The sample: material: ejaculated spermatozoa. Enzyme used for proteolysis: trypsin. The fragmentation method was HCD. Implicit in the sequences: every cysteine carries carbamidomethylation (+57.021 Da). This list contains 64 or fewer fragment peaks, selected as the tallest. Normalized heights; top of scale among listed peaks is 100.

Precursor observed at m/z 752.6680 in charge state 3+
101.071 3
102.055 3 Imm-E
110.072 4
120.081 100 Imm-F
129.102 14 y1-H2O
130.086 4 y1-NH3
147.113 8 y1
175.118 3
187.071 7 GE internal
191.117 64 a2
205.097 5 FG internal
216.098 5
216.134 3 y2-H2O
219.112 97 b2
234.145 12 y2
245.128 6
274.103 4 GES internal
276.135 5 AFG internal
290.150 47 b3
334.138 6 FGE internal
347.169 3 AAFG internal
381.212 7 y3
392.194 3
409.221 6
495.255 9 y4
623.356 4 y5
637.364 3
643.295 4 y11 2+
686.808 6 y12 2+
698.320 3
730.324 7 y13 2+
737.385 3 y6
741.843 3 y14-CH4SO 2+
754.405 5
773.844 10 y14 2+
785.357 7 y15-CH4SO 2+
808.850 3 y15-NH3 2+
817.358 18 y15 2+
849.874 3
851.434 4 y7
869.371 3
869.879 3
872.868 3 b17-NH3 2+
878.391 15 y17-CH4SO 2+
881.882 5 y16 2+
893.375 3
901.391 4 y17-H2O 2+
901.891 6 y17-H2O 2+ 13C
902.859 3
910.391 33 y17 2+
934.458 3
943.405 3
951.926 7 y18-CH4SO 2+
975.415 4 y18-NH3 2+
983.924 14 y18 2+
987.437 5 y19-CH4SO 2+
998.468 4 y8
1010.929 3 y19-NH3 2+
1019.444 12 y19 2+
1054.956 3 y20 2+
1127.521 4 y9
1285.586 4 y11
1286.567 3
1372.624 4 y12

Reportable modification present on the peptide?
Affirmative: oxidation on M14.

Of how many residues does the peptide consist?
It has 21 residues.

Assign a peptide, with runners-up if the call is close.
* FAAFGESSSSGTEM[Oxidation]NNKNFSK 0.99

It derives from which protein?
Tubulin polymerization-promoting protein family member 2 (TPPP2, P59282), residues 12 to 32.

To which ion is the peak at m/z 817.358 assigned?
Identity of m/z 817.358: y15 2+ - the last 15 residues (SSSSGTEMNNKNFSK), charge 2+.

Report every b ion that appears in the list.
b2 and b3.